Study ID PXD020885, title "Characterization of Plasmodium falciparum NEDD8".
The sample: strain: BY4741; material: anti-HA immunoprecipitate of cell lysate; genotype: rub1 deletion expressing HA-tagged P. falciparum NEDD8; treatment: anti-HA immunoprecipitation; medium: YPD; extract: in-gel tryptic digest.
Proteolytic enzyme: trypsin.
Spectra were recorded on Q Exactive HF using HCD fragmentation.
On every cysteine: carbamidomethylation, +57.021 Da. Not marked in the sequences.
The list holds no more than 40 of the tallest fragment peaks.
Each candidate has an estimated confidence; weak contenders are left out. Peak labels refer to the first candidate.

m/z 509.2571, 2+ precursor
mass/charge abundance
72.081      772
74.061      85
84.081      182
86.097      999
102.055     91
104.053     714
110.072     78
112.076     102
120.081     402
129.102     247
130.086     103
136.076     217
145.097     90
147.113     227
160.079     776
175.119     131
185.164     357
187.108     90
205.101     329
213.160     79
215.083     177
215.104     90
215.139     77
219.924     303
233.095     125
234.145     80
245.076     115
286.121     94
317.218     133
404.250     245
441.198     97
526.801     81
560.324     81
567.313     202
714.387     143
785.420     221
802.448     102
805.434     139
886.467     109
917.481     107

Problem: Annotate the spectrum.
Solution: 147.113 [y1], 317.218 [y3], 404.250 [y4], 567.313 [y5], 714.387 [y6], 785.420 [y7], 886.467 [y8], 233.095 [b2], 129.102 [y1-18], 130.086 [y1-17], 215.083 [b2-18], 286.121 [b3-18], 205.101 [a2], 74.061 [Imm-T], 84.081 [Imm-K-17], 86.097 [Imm-L/I], 104.053 [Imm-M], 120.081 [Imm-F], 136.076 [Imm-Y]

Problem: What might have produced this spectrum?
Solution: MTAFYSGIK [very strong]

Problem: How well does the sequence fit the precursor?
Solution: Calculated m/z 509.2573 implies an error of -0.4 ppm.

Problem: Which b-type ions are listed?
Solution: b2.